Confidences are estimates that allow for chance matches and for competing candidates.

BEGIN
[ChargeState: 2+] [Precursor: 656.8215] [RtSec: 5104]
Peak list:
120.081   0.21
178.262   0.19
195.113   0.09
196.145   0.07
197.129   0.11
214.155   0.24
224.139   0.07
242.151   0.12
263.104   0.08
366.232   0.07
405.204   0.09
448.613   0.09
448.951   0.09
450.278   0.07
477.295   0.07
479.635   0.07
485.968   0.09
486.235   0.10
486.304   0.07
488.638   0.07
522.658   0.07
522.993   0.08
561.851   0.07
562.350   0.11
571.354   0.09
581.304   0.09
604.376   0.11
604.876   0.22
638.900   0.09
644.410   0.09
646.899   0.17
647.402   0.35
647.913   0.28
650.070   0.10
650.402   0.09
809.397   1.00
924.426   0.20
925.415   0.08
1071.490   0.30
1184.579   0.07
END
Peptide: QLFDPMTGTFR (prob. 99%)
Chemical formula: C59H89N15O17S | Calculated mass: 1311.6282 Da | Error: +0.2 ppm | Matched intensity: 45% | Protein's organism: Homo sapiens | Measured neutral mass: 1311.628 Da | Stretches of unproven order: P5-M6, T7-R11
Labelled peaks: [(120.081, "imm F"), (214.155, "a2"), (224.139, "b2-H2O"), (242.151, "b2"), (263.104, "internal FD"), (405.204, "y7^2"), (486.235, "b4-H2O"), (581.304, "y5"), (809.397, "y7"), (924.426, "y8"), (1071.490, "y9"), (1184.579, "y10")]

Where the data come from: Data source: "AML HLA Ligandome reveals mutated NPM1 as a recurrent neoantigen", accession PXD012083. Organism: Homo sapiens. Experimental condition: clinical group: acute myeloid leukemia; extract: HLA-bound peptides (immunoprecipitation). The peptides were analyzed without enzymatic digestion. Ion dissociation was performed by HCD.